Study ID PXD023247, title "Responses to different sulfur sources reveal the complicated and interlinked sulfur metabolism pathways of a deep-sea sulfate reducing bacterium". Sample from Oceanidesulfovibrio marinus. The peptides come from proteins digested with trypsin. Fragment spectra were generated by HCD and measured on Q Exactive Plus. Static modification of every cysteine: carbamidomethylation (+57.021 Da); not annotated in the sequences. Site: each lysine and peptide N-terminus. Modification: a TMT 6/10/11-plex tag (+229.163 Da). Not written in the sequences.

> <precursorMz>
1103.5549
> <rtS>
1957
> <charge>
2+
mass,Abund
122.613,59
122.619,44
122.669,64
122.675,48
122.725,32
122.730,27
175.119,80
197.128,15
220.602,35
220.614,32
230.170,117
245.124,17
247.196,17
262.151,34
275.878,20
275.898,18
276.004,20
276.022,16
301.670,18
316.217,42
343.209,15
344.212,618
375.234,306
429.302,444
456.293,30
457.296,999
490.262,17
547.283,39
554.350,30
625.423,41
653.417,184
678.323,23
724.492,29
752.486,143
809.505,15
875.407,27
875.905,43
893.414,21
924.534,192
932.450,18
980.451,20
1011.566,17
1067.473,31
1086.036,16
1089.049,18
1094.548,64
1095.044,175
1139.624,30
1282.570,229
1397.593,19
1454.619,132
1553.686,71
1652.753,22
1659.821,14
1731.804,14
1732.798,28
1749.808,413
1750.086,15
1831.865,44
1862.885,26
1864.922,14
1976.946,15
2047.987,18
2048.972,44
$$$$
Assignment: NIPVVGDSQSSSQMGDISR [0.99]
Calculated mass: 2205.0899 Da; Share of listed intensity explained: 88%; Bond coverage: 17 of 18; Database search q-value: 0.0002; Precursor neutral mass: 2205.095 Da; Residues the ladder does not order: S12-Q13
Peak assignments: 175.119 y1, 197.128 internal PV, 230.170 intact tag, 245.124 y2-17, 262.151 y2, 316.217 a1, 344.212 b1, 375.234 y3, 429.302 a2, 457.296 b2, 490.262 y4, 547.283 y5, 554.350 b3, 625.423 a4, 653.417 b4, 678.323 y6, 724.492 a5, 752.486 b5, 809.505 b6, 875.407 y17^2, 875.905 y17^2 iso1, 893.414 y8, 924.534 b7, 980.451 y9, 1011.566 b8, 1067.473 y10, 1094.548 precursor-18^2, 1095.044 precursor-17^2, 1139.624 b9, 1282.570 y12, 1397.593 y13, 1454.619 y14, 1553.686 y15, 1652.753 y16, 1659.821 b14, 1731.804 y17-18, 1732.798 y17-18 iso1, 1749.808 y17, 1831.865 b16, 1862.885 y18